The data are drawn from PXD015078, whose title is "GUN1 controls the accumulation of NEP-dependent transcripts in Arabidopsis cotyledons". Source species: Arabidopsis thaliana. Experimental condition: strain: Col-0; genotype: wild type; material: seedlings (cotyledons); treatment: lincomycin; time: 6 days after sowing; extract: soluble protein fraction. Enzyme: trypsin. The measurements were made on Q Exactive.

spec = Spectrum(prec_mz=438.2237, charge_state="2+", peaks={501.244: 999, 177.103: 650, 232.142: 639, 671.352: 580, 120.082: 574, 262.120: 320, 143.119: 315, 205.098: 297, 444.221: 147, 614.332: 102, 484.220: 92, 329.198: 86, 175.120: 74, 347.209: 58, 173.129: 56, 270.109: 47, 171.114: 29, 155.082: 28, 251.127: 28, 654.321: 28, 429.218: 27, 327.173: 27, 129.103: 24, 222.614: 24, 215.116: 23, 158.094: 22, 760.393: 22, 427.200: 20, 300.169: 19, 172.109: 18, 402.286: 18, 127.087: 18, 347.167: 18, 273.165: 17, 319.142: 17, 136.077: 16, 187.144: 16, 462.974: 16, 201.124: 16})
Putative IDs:
1. GFGIGPDGR - confident
Chemical formula: C38H58N12O12; Intensity explained: 93%; Bond coverage: 7 of 8; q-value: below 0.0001; Residues whose order the peaks leave open: G1-F2
Peak labels:
  175.120 y1 +R
  232.142 y2 +G
  347.167 y3 +D
  444.221 y4 +P
  222.614 y4 2+
  501.244 y5 +G
  251.127 y5 2+
  614.332 y6 +I
  671.352 y7 +G
  205.098 b2 +GF
  262.120 b3 +G
  158.094 y1-NH3
  215.116 y2-NH3
  427.200 y4-NH3
  484.220 y5-NH3
  654.321 y7-NH3
  327.173 y7-H2O 2+
  177.103 a2
  429.218 precursor-H2O 2+
  127.087 internal GP-CO
  143.119 internal GI-CO
  155.082 internal GP
  171.114 internal GI
  270.109 internal GPD
  120.082 imm(F)